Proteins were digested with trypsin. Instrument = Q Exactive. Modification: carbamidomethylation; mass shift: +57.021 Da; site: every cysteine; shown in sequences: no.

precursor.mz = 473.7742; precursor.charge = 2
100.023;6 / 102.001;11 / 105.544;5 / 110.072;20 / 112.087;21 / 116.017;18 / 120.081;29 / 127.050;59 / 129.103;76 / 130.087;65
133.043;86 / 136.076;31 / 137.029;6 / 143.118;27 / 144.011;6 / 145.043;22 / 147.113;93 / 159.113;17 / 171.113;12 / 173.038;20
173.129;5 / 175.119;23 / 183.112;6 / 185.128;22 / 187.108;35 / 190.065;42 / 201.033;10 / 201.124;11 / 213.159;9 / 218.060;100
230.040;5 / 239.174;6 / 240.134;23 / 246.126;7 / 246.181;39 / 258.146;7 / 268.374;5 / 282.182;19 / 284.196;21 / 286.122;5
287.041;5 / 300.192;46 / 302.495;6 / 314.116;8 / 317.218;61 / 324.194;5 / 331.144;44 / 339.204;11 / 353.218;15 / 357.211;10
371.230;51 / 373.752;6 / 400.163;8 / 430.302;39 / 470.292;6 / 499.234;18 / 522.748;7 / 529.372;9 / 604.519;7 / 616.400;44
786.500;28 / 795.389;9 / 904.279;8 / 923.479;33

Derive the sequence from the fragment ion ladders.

The precursor's neutral mass is 945.534 Da, given m/z 473.7742 and charge 2+.

Take water plus a proton (19.018) as the start and read the y series from the C-terminus:
y1 147.113: +128.095 = K
y2 246.181: +99.068 = V
y3 317.218: +71.037 = A
y4 430.302: +113.084 = L/I
y5 529.372: +99.070 = V
y6 616.400: +87.028 = S
Mass difference, last y ion to MH+: 330.14 = a gap, left open

Reading from the N-terminal end, the b series starts at a proton (1.007):
b2 218.060: +217.053 = a gap (could be C(+57.02) + G, in either order)
b3 331.144: +113.084 = L/I

Reading, N- to C-terminus: [217.053]LSVLAVK (unresolved stretches are given as masses). Read L as L or I.

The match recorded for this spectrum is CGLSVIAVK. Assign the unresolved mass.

- C[+57.0215]G: calculated 217.052, observed 217.053
The whole peptide comes to 945.532 Da, against 945.534 measured.

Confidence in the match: firm
Marked peaks: 129.103 [y1-18], 130.087 [y1-17], 133.043 [a1], 143.118 [internal GL-28], 147.113 [y1], 159.113 [internal SV-28], 171.113 [internal GL], 173.129 [internal LS-28], 183.112 [internal LS-18], 185.128 [internal IA], 187.108 [internal SV], 190.065 [a2], 201.124 [internal LS], 213.159 [internal VI], 218.060 [b2], 240.134 [internal GLS-18], 246.181 [y2], 258.146 [internal GLS], 284.196 [internal VIA], 300.192 [y3-17], 317.218 [y3], 331.144 [b3], 357.211 [internal GLSV], 371.230 [internal SVIA], 400.163 [b4-18], 430.302 [y4], 499.234 [b5-18], 529.372 [y5], 616.400 [y6]